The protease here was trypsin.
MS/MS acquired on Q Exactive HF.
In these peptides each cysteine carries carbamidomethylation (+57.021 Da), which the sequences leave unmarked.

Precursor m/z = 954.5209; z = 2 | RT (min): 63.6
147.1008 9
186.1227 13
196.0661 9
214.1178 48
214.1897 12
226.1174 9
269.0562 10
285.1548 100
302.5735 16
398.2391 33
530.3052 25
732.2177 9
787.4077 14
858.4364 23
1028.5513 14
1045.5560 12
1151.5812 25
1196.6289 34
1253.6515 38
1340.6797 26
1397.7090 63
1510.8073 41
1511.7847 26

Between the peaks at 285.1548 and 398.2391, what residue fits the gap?
The step is 113.0843; leucine or isoleucine (L/I) has residue mass 113.0841 and matches it.

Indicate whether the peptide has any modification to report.
Nope.

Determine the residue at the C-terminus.
Arginine (R)

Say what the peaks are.
530.3052 = y4, 787.4077 = y7 +AAD, 858.4364 = y8 +A, 1028.5513 = y10 +GL, 1196.6289 = y12 +PA, 1253.6515 = y13 +G, 1340.6797 = y14 +S, 1397.7090 = y15 +G, 1510.8073 = y16 +I, 214.1178 = b2 +NV, 285.1548 = b3 +A, 398.2391 = b4 +I, 186.1227 = a2, 226.1174 = internal GPA

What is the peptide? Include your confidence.
NVAIIGSGPAGLAAADQLNR
Posterior probability: 99%

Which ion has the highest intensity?
m/z: 285.1548 | Ion: b3 | Description: the first 3 residues (NVA), charge 1+